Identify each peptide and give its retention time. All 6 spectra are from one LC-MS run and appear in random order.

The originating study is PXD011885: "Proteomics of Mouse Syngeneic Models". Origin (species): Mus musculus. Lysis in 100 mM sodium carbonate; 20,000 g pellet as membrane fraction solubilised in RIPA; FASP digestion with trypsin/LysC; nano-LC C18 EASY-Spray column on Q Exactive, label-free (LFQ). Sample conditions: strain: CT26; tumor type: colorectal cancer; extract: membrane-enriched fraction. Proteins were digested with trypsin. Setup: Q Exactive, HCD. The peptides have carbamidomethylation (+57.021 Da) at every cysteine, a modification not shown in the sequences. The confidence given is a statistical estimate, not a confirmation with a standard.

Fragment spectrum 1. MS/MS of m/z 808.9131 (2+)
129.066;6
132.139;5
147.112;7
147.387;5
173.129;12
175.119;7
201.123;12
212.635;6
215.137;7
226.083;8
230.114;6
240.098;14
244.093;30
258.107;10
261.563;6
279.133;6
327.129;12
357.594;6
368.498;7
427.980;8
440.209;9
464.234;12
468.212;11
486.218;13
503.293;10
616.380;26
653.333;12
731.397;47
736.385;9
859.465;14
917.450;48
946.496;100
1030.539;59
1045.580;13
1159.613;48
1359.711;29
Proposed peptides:
  EQSLNVSQDLNTIR	fairly confident, 90%
Identified fragments: internal-SL-CO 173.129, y1 175.119, internal-SL 201.123, internal-TI 215.137, a2 230.114, b2-H2O 240.098, internal-QD 244.093, b2 258.107, b3-H2O 327.129, b4-H2O 440.209, y4 503.293, y5 616.380, b6-H2O 653.333, y6 731.397, y7 859.465, y8 946.496, y9 1045.580, y10 1159.613, y12 1359.711
Retention time: 82.6 min

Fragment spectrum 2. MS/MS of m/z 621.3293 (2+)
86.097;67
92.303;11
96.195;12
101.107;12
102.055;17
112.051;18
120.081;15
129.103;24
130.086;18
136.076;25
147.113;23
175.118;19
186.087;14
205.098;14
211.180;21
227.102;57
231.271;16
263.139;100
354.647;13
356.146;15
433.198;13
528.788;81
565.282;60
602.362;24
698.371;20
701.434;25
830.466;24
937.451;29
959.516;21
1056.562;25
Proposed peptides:
  ANPEEVTQVVR	confident, 99%
Identified fragments: Imm-E 102.055, y1 175.118, b2 186.087, internal-PEE 356.146, y9++ 528.788, y5 602.362, y6 701.434, y7 830.466, y8 959.516, y9 1056.562
Retention time: 59.0 min

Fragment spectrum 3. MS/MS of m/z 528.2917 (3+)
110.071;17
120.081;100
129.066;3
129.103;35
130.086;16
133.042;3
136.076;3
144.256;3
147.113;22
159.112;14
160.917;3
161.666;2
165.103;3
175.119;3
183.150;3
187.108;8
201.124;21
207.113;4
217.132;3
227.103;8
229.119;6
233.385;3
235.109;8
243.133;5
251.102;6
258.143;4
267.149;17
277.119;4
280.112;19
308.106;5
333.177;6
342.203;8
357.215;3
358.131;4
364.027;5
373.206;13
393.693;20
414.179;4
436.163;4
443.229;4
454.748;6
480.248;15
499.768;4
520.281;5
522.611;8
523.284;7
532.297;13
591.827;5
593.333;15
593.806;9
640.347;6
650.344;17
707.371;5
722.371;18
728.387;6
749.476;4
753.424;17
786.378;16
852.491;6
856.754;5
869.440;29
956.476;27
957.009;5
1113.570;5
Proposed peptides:
  KDILDLVHEFPEK	fairly confident, 90%
Identified fragments: Imm-H 110.071, Imm-F 120.081, y1-H2O 129.103, y1-NH3 130.086, y1 147.113, y3++ 187.108, internal-DI-CO 201.124, b2-NH3 227.103, internal-DI 229.119, y2-H2O 258.143, internal-EF 277.119, internal-DIL 342.203, b3 357.215, y3 373.206, y6++ 393.693, internal-HEF 414.179, y7++ 443.229, y8++ 499.768, y4 520.281, prec-NH3+++ 522.611, b9-H2O++ 523.284, b9++ 532.297, y6 786.378, y9 1113.570
Retention time: 95.0 min

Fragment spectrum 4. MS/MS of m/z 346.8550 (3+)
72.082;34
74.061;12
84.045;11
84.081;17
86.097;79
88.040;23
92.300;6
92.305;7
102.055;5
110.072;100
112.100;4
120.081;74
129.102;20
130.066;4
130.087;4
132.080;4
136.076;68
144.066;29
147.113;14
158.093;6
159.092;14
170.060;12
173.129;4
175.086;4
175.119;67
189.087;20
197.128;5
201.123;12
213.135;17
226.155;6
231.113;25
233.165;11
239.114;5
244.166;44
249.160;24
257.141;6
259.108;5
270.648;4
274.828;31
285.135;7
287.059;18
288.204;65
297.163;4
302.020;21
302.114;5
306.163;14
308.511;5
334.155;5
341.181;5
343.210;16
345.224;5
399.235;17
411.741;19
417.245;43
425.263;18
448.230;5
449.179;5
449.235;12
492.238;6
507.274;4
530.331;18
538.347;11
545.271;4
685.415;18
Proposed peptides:
  DTHFLHLR	confident, 99%
Identified fragments: Imm-T 74.061, Imm-L/I 86.097, a1 88.040, Imm-H 110.072, Imm-F 120.081, y1-NH3 158.093, y1 175.119, a2 189.087, y3++ 213.135, internal-TH 239.114, internal-HF-CO 257.141, y6+++ 274.828, internal-HF 285.135, y2 288.204, y7+++ 308.511, prec-NH3+++ 341.181, y5++ 343.210, y6++ 411.741, y3 425.263, y4 538.347, y5 685.415
Retention time: 50.5 min

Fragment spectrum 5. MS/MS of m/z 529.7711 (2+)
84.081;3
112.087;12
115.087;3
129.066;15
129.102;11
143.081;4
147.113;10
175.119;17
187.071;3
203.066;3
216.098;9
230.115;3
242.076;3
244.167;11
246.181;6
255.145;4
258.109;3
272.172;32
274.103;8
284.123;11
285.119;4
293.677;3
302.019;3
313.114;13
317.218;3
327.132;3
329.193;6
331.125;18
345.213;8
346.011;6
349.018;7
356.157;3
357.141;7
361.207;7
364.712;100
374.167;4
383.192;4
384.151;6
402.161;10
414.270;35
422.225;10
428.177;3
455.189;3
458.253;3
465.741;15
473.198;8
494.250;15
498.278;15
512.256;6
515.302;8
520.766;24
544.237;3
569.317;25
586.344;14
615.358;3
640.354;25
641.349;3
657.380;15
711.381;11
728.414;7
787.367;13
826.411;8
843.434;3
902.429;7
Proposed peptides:
  AGSDAAASRPR	confident, 99%
Identified fragments: Imm-R-NH3 112.087, internal-AA-CO 115.087, b2 129.066, internal-AA 143.081, y1 175.119, internal-DA 187.071, internal-SD 203.066, b3 216.098, internal-AAS 230.115, y2-NH3 255.145, internal-DAA 258.109, y2 272.172, internal-SDA 274.103, y5++ 293.677, b4-H2O 313.114, y6++ 329.193, b4 331.125, y7++ 364.712, a5 374.167, b5-H2O 384.151, b5 402.161, y8++ 422.225, b6-H2O 455.189, y9++ 465.741, b6 473.198, y10++ 494.250, y4-NH3 498.278, y4 515.302, prec-H2O++ 520.766, b7 544.237, y5-NH3 569.317, y5 586.344, y6-NH3 640.354, y6 657.380, y7-NH3 711.381, y7 728.414, b9 787.367, y8-NH3 826.411, y8 843.434
Retention time: 18.5 min

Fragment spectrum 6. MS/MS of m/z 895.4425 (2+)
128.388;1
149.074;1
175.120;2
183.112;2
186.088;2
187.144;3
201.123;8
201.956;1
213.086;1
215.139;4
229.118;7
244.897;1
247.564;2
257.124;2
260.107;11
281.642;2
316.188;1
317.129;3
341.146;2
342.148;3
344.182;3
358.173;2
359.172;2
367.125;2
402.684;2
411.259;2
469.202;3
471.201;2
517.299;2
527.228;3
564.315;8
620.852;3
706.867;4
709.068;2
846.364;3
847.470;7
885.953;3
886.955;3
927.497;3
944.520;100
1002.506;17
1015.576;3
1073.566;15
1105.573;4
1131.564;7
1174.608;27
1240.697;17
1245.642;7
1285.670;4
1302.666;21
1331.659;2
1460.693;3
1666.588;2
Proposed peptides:
  EVMQGATEPPSVFLER	confident, 99%
Identified fragments: y1 175.120, internal-QG 186.088, a2 201.123, b2 229.118, internal-QGA 257.124, internal-MQ 260.107, internal-MQG 317.129, b3-H2O 342.148, internal-QGAT 358.173, internal-VMQ 359.172, b5-H2O 527.228, y4 564.315, y13-H2O++ 706.867, b8 846.364, y7 847.470, y8-NH3 927.497, y8 944.520, y9 1073.566, y10 1174.608, y11 1245.642, y12 1302.666
Retention time: 93.4 min